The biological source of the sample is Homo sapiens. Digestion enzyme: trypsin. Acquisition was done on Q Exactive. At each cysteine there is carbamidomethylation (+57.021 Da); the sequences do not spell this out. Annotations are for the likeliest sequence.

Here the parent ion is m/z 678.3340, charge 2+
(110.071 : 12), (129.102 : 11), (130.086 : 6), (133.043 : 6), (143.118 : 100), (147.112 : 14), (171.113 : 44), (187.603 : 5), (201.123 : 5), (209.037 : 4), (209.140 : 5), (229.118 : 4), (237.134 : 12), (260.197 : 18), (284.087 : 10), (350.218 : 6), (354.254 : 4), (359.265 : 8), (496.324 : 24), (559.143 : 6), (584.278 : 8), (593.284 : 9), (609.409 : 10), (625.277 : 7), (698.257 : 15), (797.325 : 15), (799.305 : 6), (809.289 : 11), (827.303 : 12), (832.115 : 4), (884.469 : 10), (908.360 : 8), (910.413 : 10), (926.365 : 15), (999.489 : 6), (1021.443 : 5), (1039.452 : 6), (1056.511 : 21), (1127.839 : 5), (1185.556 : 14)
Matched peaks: 143.118 = a2; 171.113 = b2; 496.324 = y4; 1056.511 = y9; 260.197 = y2; 147.112 = y1; 1185.556 = y10; 110.071 = immonium H; 237.134 = int. HV; 129.102 = y1-H2O; 609.409 = y5; 884.469 = y7; 593.284 = y10++; 584.278 = y10-H2O++; 359.265 = y3; 130.086 = y1-NH3; 350.218 = int. IHV; 999.489 = y8; 133.043 = immonium C(cam); 201.123 = int. VE-CO; 209.140 = int. HV-CO; 229.118 = int. VE
Candidates, best first:
1. AVEGDCDIHVLK [99%]
Mods: only the fixed ones | Explained intensity: 70% | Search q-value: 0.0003 | From protein: Alpha-2-HS-glycoprotein (AHSG, P12763) | Residues: 109-120 | Measured neutral mass: 1354.653 Da